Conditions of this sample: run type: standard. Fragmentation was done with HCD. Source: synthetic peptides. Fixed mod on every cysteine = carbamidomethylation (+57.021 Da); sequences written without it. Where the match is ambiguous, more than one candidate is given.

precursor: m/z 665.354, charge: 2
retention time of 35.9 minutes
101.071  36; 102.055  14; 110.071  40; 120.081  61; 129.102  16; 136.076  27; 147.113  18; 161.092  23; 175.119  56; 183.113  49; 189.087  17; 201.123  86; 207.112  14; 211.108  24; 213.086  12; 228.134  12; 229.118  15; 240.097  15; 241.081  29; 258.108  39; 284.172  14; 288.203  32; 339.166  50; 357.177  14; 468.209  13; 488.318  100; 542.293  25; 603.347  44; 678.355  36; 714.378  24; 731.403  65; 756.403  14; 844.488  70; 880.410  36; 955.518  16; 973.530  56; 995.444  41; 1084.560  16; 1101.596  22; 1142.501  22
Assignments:
imm(Q): 101.071
a1: 102.055
y1: 175.119
a2: 201.123
b2-H2O: 211.108
internal VQ: 228.134
b2: 229.118
internal QE-H2O: 240.097
internal QE: 258.108
y2: 288.203
b3-H2O: 339.166
b3: 357.177
b4-H2O: 468.209
y4: 488.318
y9-H2O(2+): 542.293
y5: 603.347
y6-NH3: 714.378
y6: 731.403
y7: 844.488
y8-H2O: 955.518
y8: 973.530
y9-NH3: 1084.560
y9: 1101.596
Sequences that fit:
- EVQELQDSLLR - 0.99
PTMs: none | Molecular formula: C56H96N16O21 | Backbone bonds with an ion: 8 of 10 | Observed mass: 1328.693 Da | Residues the ladder does not order: E1-V2, S8-L9